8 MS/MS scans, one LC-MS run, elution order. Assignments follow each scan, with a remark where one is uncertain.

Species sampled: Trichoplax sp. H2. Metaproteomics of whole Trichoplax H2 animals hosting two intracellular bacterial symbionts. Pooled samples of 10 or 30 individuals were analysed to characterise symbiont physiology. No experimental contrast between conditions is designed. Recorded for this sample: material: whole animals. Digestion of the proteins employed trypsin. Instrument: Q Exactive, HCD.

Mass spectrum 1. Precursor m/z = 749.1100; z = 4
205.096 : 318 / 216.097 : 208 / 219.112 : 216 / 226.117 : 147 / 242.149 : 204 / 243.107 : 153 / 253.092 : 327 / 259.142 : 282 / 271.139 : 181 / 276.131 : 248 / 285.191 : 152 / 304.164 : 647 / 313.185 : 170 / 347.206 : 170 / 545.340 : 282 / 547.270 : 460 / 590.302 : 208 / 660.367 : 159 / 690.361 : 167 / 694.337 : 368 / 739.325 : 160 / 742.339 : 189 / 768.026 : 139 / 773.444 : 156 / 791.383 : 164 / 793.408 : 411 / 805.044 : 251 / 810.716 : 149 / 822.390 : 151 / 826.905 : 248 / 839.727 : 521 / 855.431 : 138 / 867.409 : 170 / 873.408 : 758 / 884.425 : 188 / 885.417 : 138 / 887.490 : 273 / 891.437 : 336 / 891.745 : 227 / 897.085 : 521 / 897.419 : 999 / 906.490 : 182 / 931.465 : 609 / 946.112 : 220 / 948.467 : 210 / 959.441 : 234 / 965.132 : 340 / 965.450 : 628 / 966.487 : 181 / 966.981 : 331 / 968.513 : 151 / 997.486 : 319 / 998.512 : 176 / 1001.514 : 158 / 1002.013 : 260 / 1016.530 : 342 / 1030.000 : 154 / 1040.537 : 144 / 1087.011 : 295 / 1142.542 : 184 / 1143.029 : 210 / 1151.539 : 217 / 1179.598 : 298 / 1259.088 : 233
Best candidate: VGFATSQENYDKASDSLYENLDRLEK at M+1
How sure: firm
Also possible: none found
Molecular formula: C129H198N34O48; Calculated mass: 2991.4098 Da; Share of listed intensity explained: 51%; Order not fixed by the main ion series: V1-G2, D11-K12, S14-D15, S16-L17, R23-K26
Fragment ions:
m/z 545.34: y4
m/z 660.37: y5
m/z 773.44: y6
m/z 887.49: y7
m/z 1016.53: y8
m/z 1179.60: y9
m/z 590.30: y9^2
m/z 690.36: y11^2
m/z 791.38: y13^2
m/z 826.91: y14^2
m/z 948.47: y16^2
m/z 1030.00: y17^2
m/z 1087.01: y18^2
m/z 1151.54: y19^2
m/z 768.03: y19^3
m/z 810.72: y20^3
m/z 1259.09: y21^2
m/z 839.73: y21^3
m/z 873.41: y22^3
m/z 897.09: y23^3
m/z 946.11: y24^3
m/z 304.16: b3
m/z 998.51: y8-H2O
m/z 1142.54: y19-H2O^2
m/z 1143.03: y19-NH3^2
m/z 205.10: internal-GF
m/z 216.10: internal-SQ
m/z 219.11: internal-FA
m/z 276.13: internal-GFA
m/z 897.42: y23^3 M+1

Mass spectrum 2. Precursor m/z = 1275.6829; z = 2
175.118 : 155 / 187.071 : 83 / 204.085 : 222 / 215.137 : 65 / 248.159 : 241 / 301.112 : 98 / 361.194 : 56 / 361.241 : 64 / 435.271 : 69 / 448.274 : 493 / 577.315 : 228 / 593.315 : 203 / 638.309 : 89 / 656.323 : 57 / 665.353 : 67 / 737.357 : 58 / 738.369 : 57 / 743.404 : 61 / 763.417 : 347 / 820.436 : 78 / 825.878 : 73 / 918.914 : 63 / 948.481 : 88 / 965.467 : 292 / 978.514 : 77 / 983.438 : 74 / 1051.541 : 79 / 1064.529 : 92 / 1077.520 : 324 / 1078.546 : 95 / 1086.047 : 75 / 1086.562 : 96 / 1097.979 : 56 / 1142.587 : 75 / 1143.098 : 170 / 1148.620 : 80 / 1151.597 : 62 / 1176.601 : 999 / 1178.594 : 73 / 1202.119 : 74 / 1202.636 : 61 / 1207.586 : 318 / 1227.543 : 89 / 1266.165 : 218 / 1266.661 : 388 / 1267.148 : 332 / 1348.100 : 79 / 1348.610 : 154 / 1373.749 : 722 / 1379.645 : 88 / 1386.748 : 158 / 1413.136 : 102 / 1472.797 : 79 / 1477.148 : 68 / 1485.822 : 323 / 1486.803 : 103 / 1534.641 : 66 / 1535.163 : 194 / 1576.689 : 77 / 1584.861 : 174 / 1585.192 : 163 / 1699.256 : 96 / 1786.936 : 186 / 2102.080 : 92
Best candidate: GHRIENIQEVPLVVSDSVESITK at M+1
How sure: firm
Also possible: none found
Molecular formula: C110H185N31O38; Calculated mass: 2548.3497 Da; Share of listed intensity explained: 65%; Order not fixed by the main ion series: G1-E5, N6-I7, P11-L12, S15-D16, S17-V18
Fragment ions:
m/z 248.16: y2
m/z 361.24: y3
m/z 448.27: y4
m/z 577.32: y5
m/z 763.42: y7
m/z 965.47: y9
m/z 1064.53: y10
m/z 1373.75: y13
m/z 1472.80: y14
m/z 593.32: b5
m/z 820.44: b7
m/z 948.48: b8
m/z 1077.52: b9
m/z 1176.60: b10
m/z 1386.75: b12
m/z 1485.82: b13
m/z 743.40: b13^2
m/z 1584.86: b14
m/z 1786.94: b16
m/z 2102.08: b19
m/z 1051.54: b19^2
m/z 1151.60: b21^2
m/z 1202.12: b22^2
m/z 978.51: b18-NH3^2
m/z 1086.05: b20-H2O^2
m/z 1086.56: b20-NH3^2
m/z 1142.59: b21-H2O^2
m/z 1143.10: b21-NH3^2
m/z 1266.17: precursor-H2O^2
m/z 1266.66: precursor-NH3^2
m/z 215.14: internal-IT

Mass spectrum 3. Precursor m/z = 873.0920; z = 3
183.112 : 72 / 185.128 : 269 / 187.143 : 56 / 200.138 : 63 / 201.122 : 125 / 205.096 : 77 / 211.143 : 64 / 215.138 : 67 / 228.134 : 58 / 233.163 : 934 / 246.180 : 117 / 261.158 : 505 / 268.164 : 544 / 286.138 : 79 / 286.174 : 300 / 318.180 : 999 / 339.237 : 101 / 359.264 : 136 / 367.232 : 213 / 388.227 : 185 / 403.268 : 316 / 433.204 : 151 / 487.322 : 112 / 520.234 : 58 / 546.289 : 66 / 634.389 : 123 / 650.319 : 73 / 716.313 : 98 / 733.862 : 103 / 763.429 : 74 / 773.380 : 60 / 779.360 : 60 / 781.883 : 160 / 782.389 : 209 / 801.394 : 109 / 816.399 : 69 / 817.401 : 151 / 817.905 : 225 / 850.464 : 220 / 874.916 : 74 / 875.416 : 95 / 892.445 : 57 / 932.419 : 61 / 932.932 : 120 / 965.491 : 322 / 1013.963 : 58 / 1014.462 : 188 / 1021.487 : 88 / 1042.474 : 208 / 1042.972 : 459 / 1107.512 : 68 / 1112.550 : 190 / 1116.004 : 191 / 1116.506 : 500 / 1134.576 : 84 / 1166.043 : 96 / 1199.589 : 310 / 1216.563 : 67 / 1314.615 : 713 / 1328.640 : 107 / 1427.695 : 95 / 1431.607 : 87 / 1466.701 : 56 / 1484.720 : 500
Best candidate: ALTVFGYDDAPHGHLEIEFDNVR at M+2
How sure: firm
Also possible: none found
Molecular formula: C118H171N31O37; Calculated mass: 2614.2452 Da; Share of listed intensity explained: 38%; Order not fixed by the main ion series: A1-L2, P11-H12, G13-H14, F19-D20, N21-R23
Fragment ions:
m/z 388.23: y3
m/z 650.32: y5
m/z 779.36: y6
m/z 892.45: y7
m/z 1021.49: y8
m/z 1134.58: y9
m/z 1328.64: y11
m/z 781.88: y13^2
m/z 817.40: y14^2
m/z 874.92: y15^2
m/z 932.42: y16^2
m/z 1013.96: y17^2
m/z 1042.47: y18^2
m/z 1116.00: y19^2
m/z 185.13: b2
m/z 286.17: b3
m/z 875.42: y7-NH3
m/z 773.38: y13-NH3^2
m/z 268.16: b3-H2O
m/z 367.23: b4-H2O
m/z 782.39: y13^2 M+1
m/z 817.91: y14^2 M+1
m/z 1014.46: y17^2 M+1
m/z 1042.97: y18^2 M+1
m/z 1116.51: y19^2 M+1

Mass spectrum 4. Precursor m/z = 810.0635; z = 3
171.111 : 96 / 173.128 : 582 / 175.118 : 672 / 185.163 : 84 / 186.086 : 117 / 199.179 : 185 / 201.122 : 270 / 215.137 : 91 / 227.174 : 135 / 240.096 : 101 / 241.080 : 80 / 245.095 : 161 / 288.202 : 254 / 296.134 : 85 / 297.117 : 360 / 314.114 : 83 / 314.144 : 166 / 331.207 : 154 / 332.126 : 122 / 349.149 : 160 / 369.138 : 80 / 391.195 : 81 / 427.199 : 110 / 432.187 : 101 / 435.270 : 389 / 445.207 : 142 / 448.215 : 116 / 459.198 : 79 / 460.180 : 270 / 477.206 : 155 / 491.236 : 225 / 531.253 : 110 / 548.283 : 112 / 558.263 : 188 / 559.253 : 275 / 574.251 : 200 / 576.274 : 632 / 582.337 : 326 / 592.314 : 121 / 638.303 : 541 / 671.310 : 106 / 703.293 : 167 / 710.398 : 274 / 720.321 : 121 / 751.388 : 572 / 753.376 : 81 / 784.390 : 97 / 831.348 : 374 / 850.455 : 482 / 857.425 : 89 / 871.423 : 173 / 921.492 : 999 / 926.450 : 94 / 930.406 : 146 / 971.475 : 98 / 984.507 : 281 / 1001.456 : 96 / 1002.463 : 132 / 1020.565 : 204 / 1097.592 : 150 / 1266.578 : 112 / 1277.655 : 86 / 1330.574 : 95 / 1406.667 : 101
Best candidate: SILGTHFDLIDDENM(ox)QFFIR at M+1
How sure: firm
Also possible: none found
Molecular formula: C109H163N27O34S; Calculated mass: 2426.1576 Da; Share of listed intensity explained: 28%; Order not fixed by the main ion series: S1-I2, L3-D8, D11-E13
Fragment ions:
m/z 175.12: y1
m/z 288.20: y2
m/z 435.27: y3
m/z 582.34: y4
m/z 710.40: y5
m/z 857.43: y6
m/z 971.48: y7
m/z 1330.57: y10
m/z 201.12: b2
m/z 871.42: b8
m/z 984.51: b9
m/z 1097.59: b10
m/z 173.13: a2
m/z 296.13: internal-GTH

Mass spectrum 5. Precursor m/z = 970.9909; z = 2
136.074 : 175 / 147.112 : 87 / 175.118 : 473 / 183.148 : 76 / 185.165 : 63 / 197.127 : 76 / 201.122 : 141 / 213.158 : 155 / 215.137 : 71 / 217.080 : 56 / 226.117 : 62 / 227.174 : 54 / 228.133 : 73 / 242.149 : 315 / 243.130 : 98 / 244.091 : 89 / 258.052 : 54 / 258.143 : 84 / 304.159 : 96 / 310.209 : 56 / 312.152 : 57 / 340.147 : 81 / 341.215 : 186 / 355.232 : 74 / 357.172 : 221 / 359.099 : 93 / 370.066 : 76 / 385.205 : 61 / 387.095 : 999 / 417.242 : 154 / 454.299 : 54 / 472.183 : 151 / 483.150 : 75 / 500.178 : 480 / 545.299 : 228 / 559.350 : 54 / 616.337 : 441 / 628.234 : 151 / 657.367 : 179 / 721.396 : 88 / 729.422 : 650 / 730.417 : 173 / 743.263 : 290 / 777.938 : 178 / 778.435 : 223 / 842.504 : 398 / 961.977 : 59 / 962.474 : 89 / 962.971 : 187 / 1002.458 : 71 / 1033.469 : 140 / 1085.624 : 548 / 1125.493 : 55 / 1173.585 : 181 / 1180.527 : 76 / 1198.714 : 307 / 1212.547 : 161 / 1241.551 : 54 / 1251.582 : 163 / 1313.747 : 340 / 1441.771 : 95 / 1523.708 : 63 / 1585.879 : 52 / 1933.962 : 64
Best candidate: C(cam)N(-nh3)ELQDIDKILAQIER
How sure: fair
Also possible: none found
Fragment ions:
m/z 175.12: y1
m/z 304.16: y2
m/z 417.24: y3
m/z 545.30: y4
m/z 616.34: y5
m/z 729.42: y6
m/z 842.50: y7
m/z 1085.62: y9
m/z 1198.71: y10
m/z 1313.75: y11
m/z 657.37: y11^2
m/z 1441.77: y12
m/z 721.40: y12^2
m/z 777.94: y13^2
m/z 258.05: b2
m/z 387.10: b3
m/z 500.18: b4
m/z 628.23: b5
m/z 743.26: b6
m/z 1212.55: b10
m/z 370.07: b3-NH3
m/z 483.15: b4-NH3
m/z 359.10: a3
m/z 472.18: a4
m/z 961.98: precursor-H2O^2
m/z 962.47: precursor-NH3^2
m/z 215.14: internal-EL-CO
m/z 227.17: internal-IL
m/z 242.15: internal-LQ
m/z 243.13: internal-EL
m/z 244.09: internal-QD
m/z 340.15: internal-N(-nh3)EL
m/z 357.17: internal-LQD
m/z 778.44: y13^2 M+1
m/z 962.97: precursor-NH3^2 M+1

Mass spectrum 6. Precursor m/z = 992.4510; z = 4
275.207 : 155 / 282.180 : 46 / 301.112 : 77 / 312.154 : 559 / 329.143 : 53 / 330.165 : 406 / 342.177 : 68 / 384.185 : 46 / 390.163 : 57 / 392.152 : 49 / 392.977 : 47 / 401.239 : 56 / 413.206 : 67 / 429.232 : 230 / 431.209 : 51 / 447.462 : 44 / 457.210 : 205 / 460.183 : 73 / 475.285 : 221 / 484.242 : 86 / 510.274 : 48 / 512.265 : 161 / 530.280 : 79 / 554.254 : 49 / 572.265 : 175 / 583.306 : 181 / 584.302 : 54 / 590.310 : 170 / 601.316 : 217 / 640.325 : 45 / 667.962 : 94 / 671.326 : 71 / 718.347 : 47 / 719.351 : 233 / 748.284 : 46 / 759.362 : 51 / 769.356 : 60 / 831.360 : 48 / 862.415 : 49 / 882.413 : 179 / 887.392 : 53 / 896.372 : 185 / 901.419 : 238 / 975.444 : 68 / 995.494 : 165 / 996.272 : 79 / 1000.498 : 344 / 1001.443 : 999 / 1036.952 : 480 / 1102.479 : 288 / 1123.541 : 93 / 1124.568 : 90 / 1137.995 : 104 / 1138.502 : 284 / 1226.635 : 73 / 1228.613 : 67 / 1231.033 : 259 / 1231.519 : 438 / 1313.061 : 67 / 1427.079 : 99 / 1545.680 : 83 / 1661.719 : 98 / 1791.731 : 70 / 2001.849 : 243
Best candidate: VTEVTAGENVINNYGEAMAPIMDC(cam)MMQLYEDAEKK at M+2
How sure: good
Also possible: VTEVTAGENVIN(deam)NYGEAMAPIMDC(cam)MMQLYEDAEKK at M+1 (speculative)
The extra dalton could be deamidation or an isotope peak.
Molecular formula: C167H266N42O59S5; Calculated mass: 3963.7709 Da; Share of listed intensity explained: 77%; Order not fixed by the main ion series: V1-E3, G7-N9, I11-Y14, G15-E16, P20-I21, M22-D23, C24-M26, A32-E33
Fragment ions (first sequence):
m/z 275.21: y2
m/z 475.29: y4
m/z 590.31: y5
m/z 719.35: y6
m/z 882.41: y7
m/z 995.49: y8
m/z 1123.54: y9
m/z 1545.68: y12
m/z 1791.73: y14
m/z 896.37: y14^2
m/z 2001.85: y16
m/z 1001.44: y16^2
m/z 667.96: y16^3
m/z 1036.95: y17^2
m/z 1102.48: y18^2
m/z 1138.00: y19^2
m/z 1231.03: y21^2
m/z 330.17: b3
m/z 429.23: b4
m/z 530.28: b5
m/z 601.32: b6
m/z 901.42: b9
m/z 1000.50: b10
m/z 312.15: b3-H2O
m/z 512.27: b5-H2O
m/z 583.31: b6-H2O
m/z 640.33: b7-H2O
m/z 401.24: a4
m/z 282.18: internal-API
m/z 301.11: internal-GEN
m/z 342.18: internal-INN
m/z 392.15: internal-NNY
m/z 431.21: internal-TEVT
m/z 457.21: internal-PIMD
m/z 748.28: internal-PIMDC(cam)M
m/z 1138.50: y19^2 M+1

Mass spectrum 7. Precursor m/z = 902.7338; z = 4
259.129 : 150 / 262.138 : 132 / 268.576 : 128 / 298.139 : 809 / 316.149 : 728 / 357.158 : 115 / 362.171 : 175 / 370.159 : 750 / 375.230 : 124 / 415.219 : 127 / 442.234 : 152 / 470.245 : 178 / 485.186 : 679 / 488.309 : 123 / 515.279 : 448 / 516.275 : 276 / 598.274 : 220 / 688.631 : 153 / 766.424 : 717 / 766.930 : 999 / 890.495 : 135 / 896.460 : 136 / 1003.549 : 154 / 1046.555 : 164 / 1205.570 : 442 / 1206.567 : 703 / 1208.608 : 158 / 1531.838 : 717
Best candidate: DSLVTPQMLVVADTEDVFIPLLDGFFVKPAEAK at M+3
How sure: tentative
Also possible: none found
Fragment ions:
m/z 515.28: y5
m/z 1208.61: y11
m/z 1531.84: y14
m/z 766.42: y14^2
m/z 1003.55: y18^2
m/z 316.15: b3
m/z 415.22: b4
m/z 298.14: b3-H2O
m/z 357.16: internal-PQM
m/z 362.17: internal-DVF
m/z 766.93: y14^2 M+1

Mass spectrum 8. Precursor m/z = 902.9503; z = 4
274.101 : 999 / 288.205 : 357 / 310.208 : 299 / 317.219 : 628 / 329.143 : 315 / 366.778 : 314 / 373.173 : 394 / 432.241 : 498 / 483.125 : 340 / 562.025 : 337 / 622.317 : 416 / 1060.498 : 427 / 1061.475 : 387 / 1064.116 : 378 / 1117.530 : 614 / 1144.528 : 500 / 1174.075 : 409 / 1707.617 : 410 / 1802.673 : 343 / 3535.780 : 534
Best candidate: TGDVAFDEILTVLLNEIDSDDKNMVENALDGLK at M+2
How sure: speculative
Also possible: TGDVAFDEILTVLLNEIDSDDKN(deam)MVENALDGLK at M+1 (speculative); TGDVAFDEILTVLLN(deam)EIDSDDKNMVENALDGLK at M+1 (speculative); TGDVAFDEILTVLLNEIDSDDKNMVEN(deam)ALDGLK at M+1 (speculative)
The extra dalton could be deamidation or an isotope peak.
Fragment ions (first sequence):
m/z 317.22: y3
m/z 432.24: y4
m/z 1060.50: y19^2
m/z 274.10: b3
m/z 373.17: b4